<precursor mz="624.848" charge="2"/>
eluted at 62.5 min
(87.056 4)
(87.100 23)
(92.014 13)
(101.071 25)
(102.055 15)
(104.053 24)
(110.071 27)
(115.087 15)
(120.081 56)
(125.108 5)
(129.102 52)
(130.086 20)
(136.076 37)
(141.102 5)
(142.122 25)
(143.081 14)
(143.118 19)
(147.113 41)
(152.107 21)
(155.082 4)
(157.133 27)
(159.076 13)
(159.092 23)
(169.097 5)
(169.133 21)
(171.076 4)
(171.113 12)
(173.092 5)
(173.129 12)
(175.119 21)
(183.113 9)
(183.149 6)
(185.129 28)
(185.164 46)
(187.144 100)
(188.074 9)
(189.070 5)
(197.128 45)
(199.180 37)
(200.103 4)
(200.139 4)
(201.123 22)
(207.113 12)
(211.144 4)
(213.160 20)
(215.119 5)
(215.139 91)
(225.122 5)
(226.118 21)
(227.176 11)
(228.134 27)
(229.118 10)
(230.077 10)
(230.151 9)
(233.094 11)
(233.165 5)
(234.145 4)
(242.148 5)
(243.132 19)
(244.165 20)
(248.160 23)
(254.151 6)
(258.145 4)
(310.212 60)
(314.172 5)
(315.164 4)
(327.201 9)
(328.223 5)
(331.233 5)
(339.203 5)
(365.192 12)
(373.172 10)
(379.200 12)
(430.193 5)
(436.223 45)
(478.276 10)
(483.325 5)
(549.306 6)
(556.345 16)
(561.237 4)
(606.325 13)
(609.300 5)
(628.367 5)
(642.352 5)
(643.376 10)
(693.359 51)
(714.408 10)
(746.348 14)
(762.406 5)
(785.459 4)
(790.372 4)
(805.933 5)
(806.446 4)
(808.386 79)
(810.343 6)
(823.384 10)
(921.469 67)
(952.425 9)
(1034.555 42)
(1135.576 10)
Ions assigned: y1 +K = 147.113 | y2 +T = 248.160 | y3 +M = 379.200 | y4 +G = 436.223 | y5 +I = 549.306 | y6 +G = 606.325 | y7 +S = 693.359 | y8 +D = 808.386 | y9 +I = 921.469 | y10 +I = 1034.555 | b2 +LT = 215.139 | b3 +I = 328.223 | y1-H2O = 129.102 | y1-NH3 = 130.086 | y2-H2O = 230.151 | y8-H2O = 790.372 | b2-H2O = 197.128 | b3-H2O = 310.212 | a2 = 187.144 | int(GI-CO) = 143.118 | int(GI) = 171.113 | int(GM) = 189.070 | int(II-CO) = 199.180 | int(ID-CO) = 201.123 | int(II) = 227.176 | int(GIG) = 228.134 | int(ID) = 229.118 | int(MT) = 233.094 | int(SGI) = 258.145 | int(SGIG) = 315.164 | int(IDSG) = 373.172 | immonium M = 104.053
What it could be:
1. LTIIDSGIGMTK 99%
Calculated mass: 1247.6795 Da; Matched intensity: 53%; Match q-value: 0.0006; Peptide ends: one end was not made by the enzyme

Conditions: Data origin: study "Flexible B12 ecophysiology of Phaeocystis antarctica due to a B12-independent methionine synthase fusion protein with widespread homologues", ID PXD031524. Material from Phaeocystis antarctica was analysed. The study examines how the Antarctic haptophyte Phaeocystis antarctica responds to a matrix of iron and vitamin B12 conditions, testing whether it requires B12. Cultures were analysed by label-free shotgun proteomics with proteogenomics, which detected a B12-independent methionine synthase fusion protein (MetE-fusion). Protein cleavage by trypsin. The instrument used was Q Exactive.